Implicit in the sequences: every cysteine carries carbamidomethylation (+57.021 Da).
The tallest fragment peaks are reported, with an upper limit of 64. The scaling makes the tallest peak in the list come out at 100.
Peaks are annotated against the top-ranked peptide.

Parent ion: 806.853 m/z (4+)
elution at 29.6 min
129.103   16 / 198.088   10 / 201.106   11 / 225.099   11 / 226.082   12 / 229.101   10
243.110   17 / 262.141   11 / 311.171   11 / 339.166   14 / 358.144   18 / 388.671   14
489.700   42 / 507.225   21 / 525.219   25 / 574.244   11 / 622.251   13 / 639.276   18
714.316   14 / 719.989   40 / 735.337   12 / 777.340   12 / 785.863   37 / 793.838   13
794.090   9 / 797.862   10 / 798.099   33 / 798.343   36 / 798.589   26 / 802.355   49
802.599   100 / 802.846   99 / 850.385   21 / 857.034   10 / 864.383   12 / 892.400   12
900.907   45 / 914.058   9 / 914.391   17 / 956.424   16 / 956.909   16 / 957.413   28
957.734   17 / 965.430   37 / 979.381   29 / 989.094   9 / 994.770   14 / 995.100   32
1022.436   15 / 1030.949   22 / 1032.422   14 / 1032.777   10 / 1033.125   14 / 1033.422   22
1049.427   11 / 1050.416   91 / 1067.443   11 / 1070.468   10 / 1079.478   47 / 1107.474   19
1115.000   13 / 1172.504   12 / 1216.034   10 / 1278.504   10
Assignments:
mz,ion
262.141,y2 +DK
507.225,y4 +NM
622.251,y5 +D
864.383,y7 +NK
1107.474,y9 +NE
735.337,y12^2+ +SFK
785.863,y13^2+ +T
850.385,y14^2+ +E
900.907,y15^2+ +T
965.430,y16^2+ +E
1030.949,y17^2+ +M
1079.478,y18^2+ +P
719.989,y18^3+
1115.000,y19^2+ +A
1172.504,y20^2+ +D
1216.034,y21^2+ +S
914.058,y24^3+ +GDH
994.770,y26^3+ +LE
1032.777,y27^3+ +N
243.110,b2 +QN
1067.443,b10
129.103,y1-H2O
892.400,y15-NH3^2+
956.424,y16-H2O^2+
956.909,y16-NH3^2+
1022.436,y17-NH3^2+
1070.468,y18-H2O^2+
225.099,b2-H2O
226.082,b2-NH3
339.166,b3-NH3
639.276,b6-H2O
388.671,b7-H2O^2+
979.381,b9-NH3
489.700,b9-H2O^2+
1049.427,b10-H2O
1050.416,b10-NH3
525.219,b10-H2O^2+
574.244,b11-NH3^2+
1278.504,b12-NH3
802.355,precursor-H2O^4+
802.599,precursor-NH3^4+
201.106,PM-CO internal
229.101,PM internal
358.144,PME internal
802.846,precursor-NH3^4+ isotope
914.391,y24^3+ isotope
957.413,y16-NH3^2+ isotope
995.100,y26^3+ isotope
Peptide: QNLEGDHSDAPMETETSFKNENKDNMDK - 0.99
Modified residues: none | Chemical formula: C130H202N38O54S2 | Explained intensity: 82% | Bonds covered: 18 of 27 | Organism: Homo sapiens | Order taken from the database: L3-E4, G5-H7, S17-K19, N20-E21, N22-K23, N25-M26, D27-K28

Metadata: This sample is of Homo sapiens origin. Protein digestion was performed with trypsin. Tandem mass spectra were obtained by HCD.